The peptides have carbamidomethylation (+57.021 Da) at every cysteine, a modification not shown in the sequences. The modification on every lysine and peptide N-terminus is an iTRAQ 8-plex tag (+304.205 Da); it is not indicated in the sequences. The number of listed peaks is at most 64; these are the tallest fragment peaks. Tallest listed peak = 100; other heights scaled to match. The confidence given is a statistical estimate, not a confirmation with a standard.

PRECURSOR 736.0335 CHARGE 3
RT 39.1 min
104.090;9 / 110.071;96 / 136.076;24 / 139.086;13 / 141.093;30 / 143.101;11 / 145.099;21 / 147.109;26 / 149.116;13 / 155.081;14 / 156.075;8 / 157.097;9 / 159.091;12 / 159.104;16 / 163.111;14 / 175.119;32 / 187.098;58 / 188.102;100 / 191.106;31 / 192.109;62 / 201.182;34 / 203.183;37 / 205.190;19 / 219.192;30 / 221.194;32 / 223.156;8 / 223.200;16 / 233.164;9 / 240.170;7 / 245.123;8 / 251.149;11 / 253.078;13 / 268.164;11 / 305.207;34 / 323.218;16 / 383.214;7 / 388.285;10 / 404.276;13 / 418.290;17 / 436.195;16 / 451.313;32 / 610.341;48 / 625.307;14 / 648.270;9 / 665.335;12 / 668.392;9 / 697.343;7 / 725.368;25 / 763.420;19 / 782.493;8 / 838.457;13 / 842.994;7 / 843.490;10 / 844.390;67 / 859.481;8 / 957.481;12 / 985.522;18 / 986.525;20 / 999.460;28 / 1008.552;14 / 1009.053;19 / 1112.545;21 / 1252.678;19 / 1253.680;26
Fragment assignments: y1 +R at 175.119, y3 +TC at 436.195, y5 +PD at 648.270, y7 +PV at 844.390, y8 +L at 957.481, b4 at 665.335, b7 +YGN at 999.460, b8 +I at 1112.545, b9^2 +H at 625.307, immonium H at 110.071, immonium Y at 136.076
Match: SASDYGNIHLPVPDTCR
Match probability: 0.99
Formula: C87[13C]7H148N27[15N]O31S
Monoisotopic mass: 2205.0791 Da
Mass error: -0.2 ppm
Explained intensity: 23%
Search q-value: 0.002
Protein: Tetraspanin-like protein CD9 (C7M84_013026, A0A423SX81)
Protein positions: 116-132
Species: Penaeus vannamei

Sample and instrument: Taxon: Penaeus vannamei. The protein sample was treated with trypsin for digestion. Data were collected on Q Exactive HF.